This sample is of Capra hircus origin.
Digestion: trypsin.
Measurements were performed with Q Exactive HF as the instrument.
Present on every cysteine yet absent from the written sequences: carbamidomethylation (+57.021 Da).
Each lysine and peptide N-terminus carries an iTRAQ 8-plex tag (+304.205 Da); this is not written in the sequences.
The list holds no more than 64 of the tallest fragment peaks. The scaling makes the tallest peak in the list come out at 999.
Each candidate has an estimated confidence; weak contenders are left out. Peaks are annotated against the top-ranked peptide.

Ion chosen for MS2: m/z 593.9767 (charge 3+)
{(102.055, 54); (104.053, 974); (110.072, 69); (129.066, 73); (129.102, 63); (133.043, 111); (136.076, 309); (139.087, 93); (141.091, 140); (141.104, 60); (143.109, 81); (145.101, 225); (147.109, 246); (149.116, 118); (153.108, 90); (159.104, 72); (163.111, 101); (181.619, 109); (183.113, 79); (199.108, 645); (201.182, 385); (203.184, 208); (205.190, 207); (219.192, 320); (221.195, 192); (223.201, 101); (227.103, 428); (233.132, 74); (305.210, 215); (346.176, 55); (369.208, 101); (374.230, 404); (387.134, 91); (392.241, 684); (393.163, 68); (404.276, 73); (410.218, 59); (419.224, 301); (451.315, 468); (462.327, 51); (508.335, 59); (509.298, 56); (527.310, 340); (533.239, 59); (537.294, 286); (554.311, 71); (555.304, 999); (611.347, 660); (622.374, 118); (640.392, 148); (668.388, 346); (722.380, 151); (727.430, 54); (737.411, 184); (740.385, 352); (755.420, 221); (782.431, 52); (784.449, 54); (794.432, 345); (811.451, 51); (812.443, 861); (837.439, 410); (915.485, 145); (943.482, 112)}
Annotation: [(451.32, "y1 +K"), (611.35, "y2 +C"), (740.39, "y3 +E"), (837.44, "y4 +P"), (419.22, "y4++"), (392.24, "b1 +S"), (555.30, "b2 +Y"), (668.39, "b3 +L"), (755.42, "b4 +S"), (812.44, "b5 +G"), (943.48, "b6 +M"), (722.38, "y3-H2O"), (410.22, "y4-H2O++"), (537.29, "b2-H2O"), (737.41, "b4-H2O"), (794.43, "b5-H2O"), (527.31, "a2"), (640.39, "a3"), (727.43, "a4"), (784.45, "a5"), (915.49, "a6"), (199.11, "int PE-CO"), (227.10, "int PE"), (387.13, "int PEC"), (102.06, "imm E"), (104.05, "imm M"), (133.04, "imm C(cam)"), (136.08, "imm Y"), (305.21, "intact tag")]
Sequence: SYLSGMPECK (confident, 99%)
Formula: C63[13C]14H126N18[15N]2O23S2
Calculated monoisotopic mass: 1778.9157 Da
Explained intensity: 70%
Bond coverage: 9 of 9
Residues the ladder does not order: none